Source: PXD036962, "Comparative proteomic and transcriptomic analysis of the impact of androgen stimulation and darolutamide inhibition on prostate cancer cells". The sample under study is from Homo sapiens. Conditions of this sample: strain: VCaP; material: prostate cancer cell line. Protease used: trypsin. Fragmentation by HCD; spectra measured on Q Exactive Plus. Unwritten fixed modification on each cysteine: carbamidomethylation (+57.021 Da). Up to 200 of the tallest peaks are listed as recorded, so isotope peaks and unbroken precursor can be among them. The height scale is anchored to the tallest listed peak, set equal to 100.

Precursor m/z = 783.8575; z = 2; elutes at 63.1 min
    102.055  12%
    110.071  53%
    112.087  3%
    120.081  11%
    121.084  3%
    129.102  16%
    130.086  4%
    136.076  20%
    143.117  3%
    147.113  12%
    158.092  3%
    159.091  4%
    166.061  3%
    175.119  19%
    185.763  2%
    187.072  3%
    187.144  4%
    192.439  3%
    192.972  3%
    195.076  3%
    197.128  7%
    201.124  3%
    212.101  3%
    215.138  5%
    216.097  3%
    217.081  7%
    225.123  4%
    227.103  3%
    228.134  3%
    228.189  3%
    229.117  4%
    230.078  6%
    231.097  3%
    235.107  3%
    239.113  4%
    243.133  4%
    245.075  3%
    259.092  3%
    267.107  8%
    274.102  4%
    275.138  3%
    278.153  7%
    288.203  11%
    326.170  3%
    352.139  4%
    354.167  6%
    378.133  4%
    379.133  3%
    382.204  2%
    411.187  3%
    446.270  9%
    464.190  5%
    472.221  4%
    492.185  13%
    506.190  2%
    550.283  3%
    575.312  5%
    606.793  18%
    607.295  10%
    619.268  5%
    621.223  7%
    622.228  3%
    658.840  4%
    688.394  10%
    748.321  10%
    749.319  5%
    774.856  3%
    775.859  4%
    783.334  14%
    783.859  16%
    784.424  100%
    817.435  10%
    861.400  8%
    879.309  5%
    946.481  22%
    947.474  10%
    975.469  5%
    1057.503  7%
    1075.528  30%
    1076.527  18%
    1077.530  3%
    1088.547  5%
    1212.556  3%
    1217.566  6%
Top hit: [Formyl]-YYHEEELESALR
Confidence: high, 90%
Elemental formula: C69H99N17O25
Explained intensity: 51%
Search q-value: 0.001
Precursor neutral mass: 1565.700 Da
Residues whose order the peaks leave open: Y1-Y2, S9-A10
Fragment ions: imm E = 102.055 | imm H = 110.071 | imm R-NH3 = 112.087 | imm Y = 136.076 | y(1)-NH3 = 158.092 | y(1) = 175.119 | int EL-CO = 215.138 | int ES = 217.081 | int EL-H2O = 225.123 | int EE-CO = 231.097 | int HE-CO = 239.113 | int EL = 243.133 | int EE = 259.092 | int HE = 267.107 | y(2) = 288.203 | y(4) = 446.270 | a(3) = 464.190 | b(3) = 492.185 | y(5) = 575.312 | y(10)^2 = 606.793 | y(10)^2 13C = 607.295 | b(4) = 621.223 | b(4) 13C = 622.228 | y(6) = 688.394 | prec-H2O^2 = 774.856 | prec^2 = 783.859 | y(7) = 817.435 | b(6) = 879.309 | y(8) = 946.481 | y(9)-H2O = 1057.503 | y(9) = 1075.528 | y(9) 13C = 1076.527 | y(9) 13C2 = 1077.530